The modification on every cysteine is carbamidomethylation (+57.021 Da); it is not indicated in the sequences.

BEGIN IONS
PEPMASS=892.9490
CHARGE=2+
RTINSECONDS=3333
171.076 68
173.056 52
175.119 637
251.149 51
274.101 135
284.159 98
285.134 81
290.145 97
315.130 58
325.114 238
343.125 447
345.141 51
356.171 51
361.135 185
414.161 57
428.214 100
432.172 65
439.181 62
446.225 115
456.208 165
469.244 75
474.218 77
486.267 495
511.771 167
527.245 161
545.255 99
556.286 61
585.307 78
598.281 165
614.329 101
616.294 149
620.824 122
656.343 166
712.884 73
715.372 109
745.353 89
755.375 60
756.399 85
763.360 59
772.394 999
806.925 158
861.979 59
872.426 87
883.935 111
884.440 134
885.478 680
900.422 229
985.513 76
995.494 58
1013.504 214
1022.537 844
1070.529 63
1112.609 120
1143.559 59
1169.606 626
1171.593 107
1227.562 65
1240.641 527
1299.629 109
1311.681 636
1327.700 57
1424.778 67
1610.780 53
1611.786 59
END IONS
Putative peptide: GDTSIAAFHLGTQPVDR
ID confidence: 99%
Molecular formula: C77H121N23O26; Calculated mass: 1783.8853 Da; Precursor mass error: -1.0 ppm; Share of listed intensity explained: 86%; Protein: M18 family aminopeptidase (MXAN_2382, Q1D9S1); Position in protein: 74-90; Protein's organism: Myxococcus xanthus; Order taken from the database: G1-D2, P14-V15
Assigned peaks: y7 = 772.394 | y9 = 1022.537 | y8 = 885.478 | y1 = 175.119 | y12 = 1311.681 | y10 = 1169.606 | y11 = 1240.641 | y4 = 486.267 | b4-H2O = 343.125 | b9 = 900.422 | b10 = 1013.504 | b4 = 361.135 | y9++ = 511.771 | y12++ = 656.343 | b7-H2O = 598.281 | b5-H2O = 456.208 | b6-H2O = 527.245 | y15++ = 806.925 | b7 = 616.294 | b3 = 274.101 | prec-NH3++ = 884.440 | y11++ = 620.824 | a5 = 446.225 | y6 = 715.372 | b13 = 1299.629 | y5 = 614.329 | b6 = 545.255 | y2 = 290.145 | b8-H2O = 745.353 | a9 = 872.426 | y14++ = 756.399 | int. FH = 285.134 | y10++ = 585.307 | b5 = 474.218 | a10 = 985.513 | y4-NH3 = 469.244 | y13++ = 712.884 | b11 = 1070.529 | b8 = 763.360 | b16 isotope = 1611.786 | b10-H2O = 995.494 | b16 = 1610.780 | b2 = 173.056 | int. AFH = 356.171 | int. HL = 251.149

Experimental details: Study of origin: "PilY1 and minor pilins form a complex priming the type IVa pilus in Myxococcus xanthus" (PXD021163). The sample comes from Myxococcus xanthus DK 1622. Conditions of this sample: strain: DK1622 derivative. Proteolysis was carried out with trypsin. The measurements were made on Q Exactive.